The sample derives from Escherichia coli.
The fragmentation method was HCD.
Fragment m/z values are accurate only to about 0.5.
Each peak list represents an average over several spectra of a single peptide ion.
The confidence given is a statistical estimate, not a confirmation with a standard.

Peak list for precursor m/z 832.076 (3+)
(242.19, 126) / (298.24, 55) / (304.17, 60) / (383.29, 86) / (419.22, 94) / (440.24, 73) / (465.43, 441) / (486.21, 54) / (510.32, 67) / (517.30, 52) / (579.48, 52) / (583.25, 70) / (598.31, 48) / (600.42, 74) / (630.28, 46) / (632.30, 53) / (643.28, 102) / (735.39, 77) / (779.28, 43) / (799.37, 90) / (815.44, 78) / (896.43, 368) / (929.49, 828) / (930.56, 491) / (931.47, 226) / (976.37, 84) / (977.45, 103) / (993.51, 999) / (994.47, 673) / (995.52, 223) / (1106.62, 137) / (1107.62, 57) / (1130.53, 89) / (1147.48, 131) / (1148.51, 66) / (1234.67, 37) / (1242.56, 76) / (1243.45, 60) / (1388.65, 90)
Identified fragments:
643.28 y5
799.37 y7
896.43 y8
993.51 y9
1106.62 y10
1234.67 y11
304.17 b3
419.22 b4
1147.48 b11
1388.65 b13
977.45 b19++
976.37 y9-NH3
1242.56 b12-H2O
1130.53 y21-H2O++ or b11-NH3
994.47 y9 13C
1107.62 y10 13C
1148.51 b11 13C
1243.45 b12-H2O 13C
Top candidate: SESDLAQSLDTLQLPPGVTM[Oxidation]GYR
Match confidence: 90%
Elemental formula: C106H172N28O39S; Cleavages seen: 10 of 22; From protein: NMN amidohydrolase-like protein YfaY (yfaY, P77808); Taxon: Escherichia coli; Order not shown by the fragments: S1-S3, L5-T11, G17-V18, M20-R23